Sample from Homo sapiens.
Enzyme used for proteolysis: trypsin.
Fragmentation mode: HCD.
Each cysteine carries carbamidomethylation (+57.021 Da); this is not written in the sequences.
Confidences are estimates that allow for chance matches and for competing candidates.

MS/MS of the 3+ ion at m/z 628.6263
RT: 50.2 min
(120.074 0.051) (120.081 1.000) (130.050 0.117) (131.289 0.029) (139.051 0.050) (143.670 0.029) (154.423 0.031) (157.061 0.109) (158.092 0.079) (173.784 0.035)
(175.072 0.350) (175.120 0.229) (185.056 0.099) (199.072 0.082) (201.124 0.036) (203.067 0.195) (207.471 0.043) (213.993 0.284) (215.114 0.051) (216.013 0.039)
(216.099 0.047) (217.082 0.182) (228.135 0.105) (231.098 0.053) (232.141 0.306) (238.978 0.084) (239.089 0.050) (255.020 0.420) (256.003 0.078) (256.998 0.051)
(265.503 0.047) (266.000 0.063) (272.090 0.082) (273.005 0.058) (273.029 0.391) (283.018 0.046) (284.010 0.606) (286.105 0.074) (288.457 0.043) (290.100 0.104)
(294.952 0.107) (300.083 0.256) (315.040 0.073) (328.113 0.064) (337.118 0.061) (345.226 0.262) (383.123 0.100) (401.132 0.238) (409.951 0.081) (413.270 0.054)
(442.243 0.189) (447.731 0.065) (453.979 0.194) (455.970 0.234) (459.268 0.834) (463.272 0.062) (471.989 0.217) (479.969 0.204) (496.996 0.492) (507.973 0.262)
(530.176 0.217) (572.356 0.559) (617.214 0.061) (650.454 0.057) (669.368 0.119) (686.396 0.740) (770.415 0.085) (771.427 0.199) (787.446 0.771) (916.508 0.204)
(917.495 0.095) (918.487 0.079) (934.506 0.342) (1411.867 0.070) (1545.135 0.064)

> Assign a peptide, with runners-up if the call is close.
DSDTESSDLFTNLNLGR
Confidence: 99%

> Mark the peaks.
- 120.08: imm. F
- 158.09: y1-NH3+
- 175.07: a2+
- 175.12: y1+
- 185.06: b2-H2O+
- 199.07: internal DT-H2O
- 203.07: b2+
- 215.11: y2-NH3+
- 216.10: internal TN
- 217.08: internal DT
- 228.14: internal NL
- 231.10: internal TE
- 232.14: y2+
- 290.10: a3+
- 300.08: b3-H2O+
- 345.23: y3+
- 401.13: b4-H2O+
- 442.24: y4-NH3+
- 459.27: y4+
- 530.18: b5-H2O+
- 572.36: y5+
- 617.21: b6-H2O+
- 669.37: y6-NH3+
- 686.40: y6+
- 770.42: y7-NH3+
- 787.45: y7+
- 916.51: y8-H2O+
- 917.50: y8-NH3+
- 934.51: y8+

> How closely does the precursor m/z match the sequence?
+1.4 ppm, based on a calculated m/z of 628.6254.

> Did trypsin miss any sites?
None present.

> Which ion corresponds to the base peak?
m/z 120.081 is imm. F: the immonium ion of phenylalanine.

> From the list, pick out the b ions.
b2.